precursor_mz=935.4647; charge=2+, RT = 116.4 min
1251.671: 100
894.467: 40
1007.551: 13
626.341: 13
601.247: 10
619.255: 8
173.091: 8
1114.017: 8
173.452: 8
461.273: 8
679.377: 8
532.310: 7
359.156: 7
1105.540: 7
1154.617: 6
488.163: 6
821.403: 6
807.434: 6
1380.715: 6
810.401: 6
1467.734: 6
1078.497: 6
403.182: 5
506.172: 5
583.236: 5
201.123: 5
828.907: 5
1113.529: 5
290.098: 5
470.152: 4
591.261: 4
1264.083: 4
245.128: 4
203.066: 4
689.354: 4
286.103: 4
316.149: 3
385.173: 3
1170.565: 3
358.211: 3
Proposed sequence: LSDSSEPFISQFAGSGLK, probability 99%
Modified residues: none; Formula: C83H128N20O29; Monoisotopic mass: 1868.9156 Da; Precursor mass error: -0.4 ppm; Matched intensity: 73%; Protein: Zinc-ribbon domain-containing protein (CLOSTASPAR_03546, C0D2Q7); Taxon: [Clostridium] asparagiforme
Peak identities: 1251.67 [y12+], 894.47 [y9+], 1007.55 [y10+], 626.34 [y12++], 601.25 [b6-H2O+], 619.26 [b6+], 461.27 [y5+], 679.38 [y7+], 532.31 [y6+], 1154.62 [y11+], 807.43 [y8+], 1380.72 [y13+], 1467.73 [y14+], 403.18 [b4+], 201.12 [b2+], 290.10 [internal SDS], 591.26 [a6+], 245.13 [internal PF], 203.07 [internal SD], 316.15 [b3+], 385.17 [b4-H2O+], 358.21 [internal PFI]

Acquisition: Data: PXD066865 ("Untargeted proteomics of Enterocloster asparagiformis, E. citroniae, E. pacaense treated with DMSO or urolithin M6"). Sample details: material: cell lysate; treatment: vehicle (DMSO); time: 4 h. Protein cleavage by trypsin. Data acquired on Orbitrap Fusion.